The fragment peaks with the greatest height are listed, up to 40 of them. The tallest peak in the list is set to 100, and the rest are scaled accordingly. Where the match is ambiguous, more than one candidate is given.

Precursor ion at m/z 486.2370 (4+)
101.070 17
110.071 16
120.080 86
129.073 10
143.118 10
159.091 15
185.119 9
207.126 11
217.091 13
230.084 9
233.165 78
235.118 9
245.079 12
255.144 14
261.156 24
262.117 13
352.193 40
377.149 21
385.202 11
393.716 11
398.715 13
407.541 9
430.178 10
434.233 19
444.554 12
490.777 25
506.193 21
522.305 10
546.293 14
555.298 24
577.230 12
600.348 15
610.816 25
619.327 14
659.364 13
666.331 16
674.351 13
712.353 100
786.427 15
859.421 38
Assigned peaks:
120.08  imm(F)
352.19  y3
490.78  y9^2
610.82  y11-NH3^2
555.30  y10^2
506.19  b4
377.15  b3
434.23  y8^2
101.07  imm(Q)
110.07  imm(H)
255.14  y2
619.33  y11^2
398.72  y7^2
659.36  y6
262.12  b2
245.08  internal-DE
577.23  b5
207.13  internal-PH-CO
522.31  y5
235.12  internal-PH
Possible sequences:
* FNDEAQQQ(deam)LAHHGLPHV (very likely, 85%)
* FNDEAQQ(deam)QLAHHGLPHV (long shot, 10%)
Positional isomers that this scan does not fully resolve.
PTMs: deamidation on Q8 | Monoisotopic mass: 1940.9129 Da | Matched intensity: 49% | Bond coverage: 13 of 16 | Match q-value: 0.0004 | Protein: Myoglobin-1 (myb-1, G3C8V8) | Residues: 160-176 | Measured neutral mass: 1940.919 Da

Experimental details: The sample was taken from Heligmosomoides polygyrus bakeri. Peptides were produced with trypsin as the protease. MS used: LTQ Orbitrap Elite.